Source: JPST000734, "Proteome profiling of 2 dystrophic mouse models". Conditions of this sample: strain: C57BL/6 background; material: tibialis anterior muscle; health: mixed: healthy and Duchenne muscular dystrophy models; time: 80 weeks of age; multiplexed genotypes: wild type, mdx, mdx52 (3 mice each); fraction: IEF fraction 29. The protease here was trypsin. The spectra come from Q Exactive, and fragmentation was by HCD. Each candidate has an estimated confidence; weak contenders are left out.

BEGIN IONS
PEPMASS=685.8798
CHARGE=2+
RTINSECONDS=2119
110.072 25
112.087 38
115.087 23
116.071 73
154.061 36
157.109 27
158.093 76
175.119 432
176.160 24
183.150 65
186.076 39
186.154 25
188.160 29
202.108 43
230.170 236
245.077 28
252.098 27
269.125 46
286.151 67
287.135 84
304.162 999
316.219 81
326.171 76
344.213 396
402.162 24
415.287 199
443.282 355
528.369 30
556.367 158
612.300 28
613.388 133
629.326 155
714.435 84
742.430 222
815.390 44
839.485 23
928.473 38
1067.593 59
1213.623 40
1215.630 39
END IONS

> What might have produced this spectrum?
1. [TMT6plex]-NVIGEPIDER, confident

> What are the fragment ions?
112.09 [imm(R-NH3)] | 157.11 [y1-H2O+] | 158.09 [y1-NH3+] | 175.12 [y1+] | 230.17 [tag ion] | 245.08 [int. DE] | 286.15 [y2-H2O+] | 287.14 [y2-NH3+] | 304.16 [y2+] | 316.22 [a1+] | 326.17 [int. PID] | 344.21 [b1+] | 402.16 [y3-NH3+] | 415.29 [a2+] | 443.28 [b2+] | 528.37 [a3+] | 556.37 [b3+] | 612.30 [y5-NH3+] | 613.39 [b4+] | 629.33 [y5+] | 714.44 [a5+] | 742.43 [b5+] | 815.39 [y7+] | 839.49 [b6+] | 928.47 [y8+] | 1067.59 [b8+]